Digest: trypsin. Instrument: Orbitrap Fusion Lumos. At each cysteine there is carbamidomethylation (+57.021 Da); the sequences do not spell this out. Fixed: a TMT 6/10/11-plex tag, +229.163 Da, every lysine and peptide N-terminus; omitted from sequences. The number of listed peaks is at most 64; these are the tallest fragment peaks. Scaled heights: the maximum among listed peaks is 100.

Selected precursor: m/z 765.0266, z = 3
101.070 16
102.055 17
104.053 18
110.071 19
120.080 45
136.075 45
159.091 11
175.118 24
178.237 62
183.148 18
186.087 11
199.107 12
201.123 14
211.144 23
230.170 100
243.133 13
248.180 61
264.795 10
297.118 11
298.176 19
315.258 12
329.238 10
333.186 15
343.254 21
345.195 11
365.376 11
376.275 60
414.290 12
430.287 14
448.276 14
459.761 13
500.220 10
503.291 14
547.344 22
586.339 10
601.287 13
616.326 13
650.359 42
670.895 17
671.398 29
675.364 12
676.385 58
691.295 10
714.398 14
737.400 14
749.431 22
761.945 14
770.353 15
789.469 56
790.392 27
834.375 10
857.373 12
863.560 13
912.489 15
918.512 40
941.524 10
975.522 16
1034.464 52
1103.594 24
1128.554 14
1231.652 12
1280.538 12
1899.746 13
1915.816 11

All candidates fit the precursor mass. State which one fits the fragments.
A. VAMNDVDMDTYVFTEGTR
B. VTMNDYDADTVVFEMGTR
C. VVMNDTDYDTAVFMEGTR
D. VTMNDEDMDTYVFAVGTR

Option D, VTMNDEDMDTYVFAVGTR. Tally of matched b and y ions: 3 for A, 6 for B, 3 for C and 13 for D.

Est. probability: 0.99
Labelled peaks:
175.118: y1
333.186: y3
503.291: y5
650.359: y6
749.431: y7
912.489: y8
1128.554: y10
329.238: b1
430.287: b2
675.364: b4
790.392: b5
1034.464: b7
1280.538: b9
102.055: immonium E
104.053: immonium M
120.080: immonium F
136.075: immonium Y
230.170: intact tag